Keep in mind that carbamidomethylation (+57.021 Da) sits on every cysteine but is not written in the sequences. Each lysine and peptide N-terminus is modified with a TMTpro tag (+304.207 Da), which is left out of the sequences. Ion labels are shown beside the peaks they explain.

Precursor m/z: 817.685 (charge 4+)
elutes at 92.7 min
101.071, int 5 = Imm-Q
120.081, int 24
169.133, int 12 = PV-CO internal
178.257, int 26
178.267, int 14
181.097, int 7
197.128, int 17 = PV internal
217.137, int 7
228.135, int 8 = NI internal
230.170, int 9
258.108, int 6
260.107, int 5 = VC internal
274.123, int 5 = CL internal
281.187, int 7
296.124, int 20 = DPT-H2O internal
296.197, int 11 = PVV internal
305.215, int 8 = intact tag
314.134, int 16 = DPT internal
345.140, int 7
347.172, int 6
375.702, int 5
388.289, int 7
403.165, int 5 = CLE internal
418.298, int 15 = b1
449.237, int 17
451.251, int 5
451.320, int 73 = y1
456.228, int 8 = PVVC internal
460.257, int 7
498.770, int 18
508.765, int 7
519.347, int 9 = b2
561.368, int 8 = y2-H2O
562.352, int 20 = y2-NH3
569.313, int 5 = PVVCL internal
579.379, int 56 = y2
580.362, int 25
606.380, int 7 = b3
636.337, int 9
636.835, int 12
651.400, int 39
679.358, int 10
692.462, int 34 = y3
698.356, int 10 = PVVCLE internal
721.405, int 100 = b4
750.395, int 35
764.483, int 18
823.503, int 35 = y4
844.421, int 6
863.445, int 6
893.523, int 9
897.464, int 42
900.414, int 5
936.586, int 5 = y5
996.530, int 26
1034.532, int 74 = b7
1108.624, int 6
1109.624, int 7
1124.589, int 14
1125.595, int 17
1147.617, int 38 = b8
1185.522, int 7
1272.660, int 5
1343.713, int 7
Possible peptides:
1) LTSDPTDIPVVCLESDNGNIMIQK 99%
Mods: only the fixed ones | Calculated mass: 3266.7024 Da | Bond coverage: 11 of 23 | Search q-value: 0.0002 | Observed mass: 3266.711 Da | Order not fixed by the main ion series: P5-D7, P9-N19
Probable second peptide in the scan: STGEAFVQFASQEIAEK, 3+, precursor 817.44. Ions: y2 = 580.362; y3 = 651.400; b4 = 679.358; b5 = 750.395; y4 = 764.483; y5 = 893.523; b6 = 897.464; b7 = 996.530; y7 = 1108.624; b8 = 1124.589

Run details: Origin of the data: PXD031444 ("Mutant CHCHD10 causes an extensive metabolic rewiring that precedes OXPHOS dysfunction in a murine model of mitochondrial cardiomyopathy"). Sample organism: Mus musculus. Sample conditions: material: heart. The enzyme used for digestion was trypsin. Fragmentation was carried out by HCD, with Orbitrap Fusion Lumos as the instrument.